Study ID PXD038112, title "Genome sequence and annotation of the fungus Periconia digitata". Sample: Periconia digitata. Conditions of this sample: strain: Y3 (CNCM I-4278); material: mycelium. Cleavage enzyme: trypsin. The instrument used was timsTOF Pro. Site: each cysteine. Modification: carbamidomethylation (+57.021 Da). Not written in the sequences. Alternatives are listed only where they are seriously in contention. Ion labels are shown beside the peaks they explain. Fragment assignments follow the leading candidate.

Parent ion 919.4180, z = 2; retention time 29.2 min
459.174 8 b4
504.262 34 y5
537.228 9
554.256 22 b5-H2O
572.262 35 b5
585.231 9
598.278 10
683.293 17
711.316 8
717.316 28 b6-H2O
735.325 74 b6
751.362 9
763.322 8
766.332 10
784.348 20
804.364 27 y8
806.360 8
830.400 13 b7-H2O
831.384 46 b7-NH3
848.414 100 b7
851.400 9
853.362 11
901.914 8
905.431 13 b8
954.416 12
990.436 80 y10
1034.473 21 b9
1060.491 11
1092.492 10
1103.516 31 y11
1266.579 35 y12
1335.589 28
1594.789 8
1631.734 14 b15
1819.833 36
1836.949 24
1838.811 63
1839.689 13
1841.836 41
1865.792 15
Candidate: ENQSLYIGEGNEPVTST [99%]
Mods: none | Chemical formula: C77H120N20O32 | Intensity explained: 59% | Bond coverage: 8 of 16 | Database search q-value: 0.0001 | Protein match: Inosine monophosphate dehydrogenase (PDIGIT_LOCUS2622, A0A9W4U5E7) | Protein positions: 320-336 | Organism: Periconia digitata | Neutral mass: 1836.821 Da | Order not shown by the fragments: E1-S4, G10-E12, P13-T15, S16-T17